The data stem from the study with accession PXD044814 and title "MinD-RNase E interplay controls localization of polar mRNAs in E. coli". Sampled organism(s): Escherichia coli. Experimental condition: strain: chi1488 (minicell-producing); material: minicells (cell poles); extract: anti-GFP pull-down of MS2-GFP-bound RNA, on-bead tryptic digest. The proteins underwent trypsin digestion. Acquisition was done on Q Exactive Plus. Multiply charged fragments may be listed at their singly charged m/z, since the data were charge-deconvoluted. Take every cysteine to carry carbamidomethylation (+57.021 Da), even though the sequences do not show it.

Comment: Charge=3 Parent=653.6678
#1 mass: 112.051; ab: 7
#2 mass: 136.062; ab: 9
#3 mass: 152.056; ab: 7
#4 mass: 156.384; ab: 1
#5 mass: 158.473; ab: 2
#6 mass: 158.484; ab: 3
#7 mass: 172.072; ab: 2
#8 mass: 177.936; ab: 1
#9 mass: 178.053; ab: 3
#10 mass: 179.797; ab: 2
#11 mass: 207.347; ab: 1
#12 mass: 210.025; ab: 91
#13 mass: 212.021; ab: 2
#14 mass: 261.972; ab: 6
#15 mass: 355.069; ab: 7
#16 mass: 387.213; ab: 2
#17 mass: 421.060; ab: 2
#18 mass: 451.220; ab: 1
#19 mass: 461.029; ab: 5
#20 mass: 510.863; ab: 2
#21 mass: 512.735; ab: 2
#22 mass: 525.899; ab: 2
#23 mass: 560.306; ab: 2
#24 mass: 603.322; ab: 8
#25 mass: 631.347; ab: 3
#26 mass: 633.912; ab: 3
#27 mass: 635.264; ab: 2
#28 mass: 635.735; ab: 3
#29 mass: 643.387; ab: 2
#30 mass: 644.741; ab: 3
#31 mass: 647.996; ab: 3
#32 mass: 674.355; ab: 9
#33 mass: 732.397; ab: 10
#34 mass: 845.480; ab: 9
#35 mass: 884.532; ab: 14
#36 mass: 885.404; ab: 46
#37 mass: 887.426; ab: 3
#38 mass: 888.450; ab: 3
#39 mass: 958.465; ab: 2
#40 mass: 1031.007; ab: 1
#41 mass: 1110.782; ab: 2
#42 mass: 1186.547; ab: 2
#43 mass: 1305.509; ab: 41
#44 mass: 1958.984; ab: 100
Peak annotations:
603.322	y5
674.355	y6
387.213	y7(2+)
888.450	y8
451.220	b8(2+)
958.465	b9
1186.547	b11
647.996	parent-NH3(3+)
1958.984	parent
Putative IDs:
- RQEVTTEGGLDVAGQRDK, probability 0.90
Molecular formula: C79H135N27O31
Bond coverage: 6 of 17
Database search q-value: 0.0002
Source protein: Pyridoxine 5'-phosphate synthase (pdxJ, P0A795)
Position in protein: 98-115
Order taken from the database: R1-G8, G14-K18